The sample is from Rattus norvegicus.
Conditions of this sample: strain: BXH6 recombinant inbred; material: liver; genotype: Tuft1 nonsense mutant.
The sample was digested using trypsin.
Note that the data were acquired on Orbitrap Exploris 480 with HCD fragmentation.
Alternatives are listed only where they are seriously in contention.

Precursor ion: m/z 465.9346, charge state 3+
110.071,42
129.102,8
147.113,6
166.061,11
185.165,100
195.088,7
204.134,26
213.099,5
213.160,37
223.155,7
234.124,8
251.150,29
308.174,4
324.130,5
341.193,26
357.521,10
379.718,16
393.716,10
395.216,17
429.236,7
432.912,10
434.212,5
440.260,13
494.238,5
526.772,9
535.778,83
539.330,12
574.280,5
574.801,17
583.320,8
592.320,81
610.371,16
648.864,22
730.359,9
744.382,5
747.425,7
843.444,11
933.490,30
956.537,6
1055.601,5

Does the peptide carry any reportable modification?
None.

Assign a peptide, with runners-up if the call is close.
  VILHGEHAVVHGK | 99%

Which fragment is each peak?
* 147.113 = y1
* 204.134 = y2
* 341.193 = y3
* 440.260 = y4
* 539.330 = y5
* 610.371 = y6
* 747.425 = y7
* 933.490 = y9
* 535.778 = y10^2+
* 357.521 = y10^3+
* 592.320 = y11^2+
* 395.216 = y11^3+
* 648.864 = y12^2+
* 432.912 = y12^3+
* 213.160 = b2
* 393.716 = b7^2+
* 429.236 = b8^2+
* 956.537 = b9
* 1055.601 = b10
* 129.102 = y1-H2O
* 526.772 = y10-H2O^2+
* 583.320 = y11-H2O^2+
* 185.165 = a2
* 195.088 = HG internal
* 223.155 = LH-CO internal
* 251.150 = LH internal
* 308.174 = LHG internal
* 324.130 = HGE internal
* 110.071 = immonium H